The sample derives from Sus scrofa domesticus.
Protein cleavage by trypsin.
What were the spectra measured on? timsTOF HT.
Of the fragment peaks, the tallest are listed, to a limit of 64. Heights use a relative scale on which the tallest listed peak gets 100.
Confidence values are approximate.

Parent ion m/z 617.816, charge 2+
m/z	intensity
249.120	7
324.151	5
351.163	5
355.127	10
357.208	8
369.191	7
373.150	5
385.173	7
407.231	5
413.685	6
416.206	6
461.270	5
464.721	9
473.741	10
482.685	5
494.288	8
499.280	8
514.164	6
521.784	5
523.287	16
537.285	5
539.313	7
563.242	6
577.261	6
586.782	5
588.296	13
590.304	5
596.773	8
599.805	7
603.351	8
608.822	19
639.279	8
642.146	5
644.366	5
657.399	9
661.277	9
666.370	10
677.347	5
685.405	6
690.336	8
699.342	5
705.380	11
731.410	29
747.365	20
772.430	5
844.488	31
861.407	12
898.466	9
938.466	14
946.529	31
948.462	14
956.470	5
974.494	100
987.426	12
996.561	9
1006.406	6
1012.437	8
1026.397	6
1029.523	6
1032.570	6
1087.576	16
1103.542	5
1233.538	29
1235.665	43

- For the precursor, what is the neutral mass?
  Evaluating 2 × (m/z − 1.00728) gives 1233.617 Da.

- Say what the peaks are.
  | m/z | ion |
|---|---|
| 644.366 | y5 |
| 731.410 | y6 +S |
| 844.488 | y7 +L |
| 1032.570 | y9 +ST |
| 747.365 | b7 |
| 861.407 | b8 +N |
| 974.494 | b9 +I |
| 1087.576 | b10 +I |

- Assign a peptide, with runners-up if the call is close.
  DSSTLSRNIIE, probability 0.99

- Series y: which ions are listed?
  y5, y6, y7 and y9.

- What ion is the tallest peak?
  Assignment for m/z 974.494: b9, i.e. the first 9 residues (DSSTLSRNI), charge 1+.

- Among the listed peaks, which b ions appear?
  b7, b8, b9 and b10.